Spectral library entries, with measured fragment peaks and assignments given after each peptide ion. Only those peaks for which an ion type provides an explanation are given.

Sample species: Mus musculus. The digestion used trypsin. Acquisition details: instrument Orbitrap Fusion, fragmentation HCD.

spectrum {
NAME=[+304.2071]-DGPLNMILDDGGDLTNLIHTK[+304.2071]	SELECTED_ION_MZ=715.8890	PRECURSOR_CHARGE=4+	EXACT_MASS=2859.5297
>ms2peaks
104.053/24 = imm M
245.133/10 = int MI
345.106/9 = int DDGG
420.245/26 = b1+
451.323/57 = y1+
477.268/45 = b2+
552.370/32 = y2+
671.422/12 = y3-H2O+
687.404/45 = b4+
689.432/45 = y3+
801.448/100 = b5+
851.958/13 = y13++
908.494/26 = y14++
932.491/49 = b6+
1045.574/15 = b7+
}
Reliability: 99%

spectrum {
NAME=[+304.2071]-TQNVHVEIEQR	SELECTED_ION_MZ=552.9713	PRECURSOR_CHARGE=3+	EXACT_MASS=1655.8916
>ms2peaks
101.071/10 = imm Q
110.071/89 = imm H
158.093/9 = y1-NH3+
175.119/27 = y1+
209.141/17 = int VH-CO
229.119/11 = int VE
237.134/10 = int VH
303.178/43 = y2+
406.265/10 = b1+
432.221/10 = y3+
442.749/29 = b5++
455.743/13 = y7++
534.324/26 = b2+
545.302/12 = y4+
556.806/17 = b7++
648.366/91 = b3+
656.341/14 = y5-H2O+
674.349/52 = y5+
719.441/16 = a4+
747.434/64 = b4+
773.417/100 = y6+
910.475/56 = y7+
}
Reliability: 99%

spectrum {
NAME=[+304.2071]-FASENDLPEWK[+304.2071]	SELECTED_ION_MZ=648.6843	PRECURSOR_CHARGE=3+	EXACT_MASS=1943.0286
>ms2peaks
102.055/5 = imm E
120.081/4 = imm F
159.092/12 = imm W
189.087/2 = int SE-CO
199.071/3 = int SE-H2O
199.108/23 = int PE-CO
217.082/4 = int SE
227.103/25 = int PE
230.078/4 = int ND
305.215/9 = tag ion
310.691/7 = y2-NH3++
319.203/3 = y2++
341.110/3 = int END-H2O
359.119/2 = int END
413.182/2 = int PEW
423.247/3 = y4-H2O++
424.289/7 = a1+
432.252/19 = y4++
446.153/2 = int SEND
451.321/65 = y1+
452.284/25 = b1+
495.326/2 = a2+
523.322/28 = b2+
592.344/9 = b3-H2O+
610.354/20 = b3+
637.401/64 = y2+
711.403/5 = a4+
739.397/20 = b4+
748.433/8 = y3-H2O+
766.444/20 = y3+
853.441/7 = b5+
863.497/52 = y4+
950.455/3 = b6-H2O+
951.441/2 = b6-NH3+
968.467/100 = b6+
1053.558/5 = a7+
1081.551/16 = b7+
}
Reliability: 99%

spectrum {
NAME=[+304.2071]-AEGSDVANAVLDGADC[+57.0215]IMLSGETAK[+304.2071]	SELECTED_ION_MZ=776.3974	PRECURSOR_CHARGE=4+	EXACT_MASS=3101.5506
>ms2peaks
104.053/3 = imm M
145.061/3 = int GS
158.093/5 = int AN-CO
186.088/10 = int AN
244.094/4 = int DGA
246.128/3 = int C[+57.0215]I-CO
257.126/6 = int ANA
274.123/3 = int C[+57.0215]I
285.158/5 = int VAN
305.217/5 = tag ion
359.122/6 = int DGAD
376.255/9 = b1+
389.153/3 = int DC[+57.0215]I
405.164/3 = int C[+57.0215]IM
451.324/47 = y1+
505.299/9 = b2+
522.362/27 = y2+
562.321/6 = b3+
623.410/23 = y3+
649.354/3 = b4+
746.369/5 = b5-H2O+
752.454/9 = y4+
764.380/100 = b5+
809.475/21 = y5+
863.450/23 = b6+
878.496/6 = y6-H2O+
896.507/29 = y6+
934.487/26 = b7+
991.582/5 = y7-H2O+
1009.592/11 = y7+
1048.531/10 = b8+
1119.566/10 = b9+
1122.626/4 = y8-H2O+
1140.635/12 = y8+
1218.633/8 = b10+
1331.723/4 = b11+
}
Reliability: 99%

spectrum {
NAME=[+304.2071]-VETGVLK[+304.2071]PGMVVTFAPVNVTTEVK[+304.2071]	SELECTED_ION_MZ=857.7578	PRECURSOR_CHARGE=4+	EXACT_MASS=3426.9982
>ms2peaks
120.081/7 = imm F
155.082/2 = int PG
169.098/2 = int AP
169.134/10 = int PV-CO
185.092/3 = int TT-H2O
186.124/4 = int VN-CO
197.129/7 = int PV
203.103/1 = int TT
214.119/4 = int VN
231.098/2 = int ET
286.123/4 = int PGM
305.216/7 = tag ion
311.172/18 = int PVN
382.210/2 = int APVN
385.191/7 = int PGMV
404.284/6 = b1+
410.241/6 = int PVNV
451.322/39 = y1+
484.260/4 = int PGMVV
511.289/1 = int PVNVT
533.328/3 = b2+
546.396/2 = int LK[+304.2071]
550.391/30 = y2+
585.310/2 = int PGMVVT
634.376/2 = b3+
661.422/3 = y3-H2O+
668.431/100 = b7++
679.434/14 = y3+
691.397/4 = b4+
745.467/4 = b9++
762.471/2 = y4-H2O+
780.481/15 = y4+
790.466/10 = b5+
810.988/15 = b10++
860.523/26 = b11++
863.515/2 = y5-H2O+
881.529/21 = y5+
903.550/6 = b6+
910.057/22 = b12++
951.576/17 = b13-H2O++
960.581/22 = b13++
980.598/3 = y6+
1025.110/12 = b14-H2O++
1034.115/11 = b14++
1060.622/1 = b15-H2O++
1069.634/31 = b15++
1094.640/4 = y7+
1224.717/2 = b18++
1290.760/5 = y9+
1335.853/8 = b7+
}
Reliability: 99%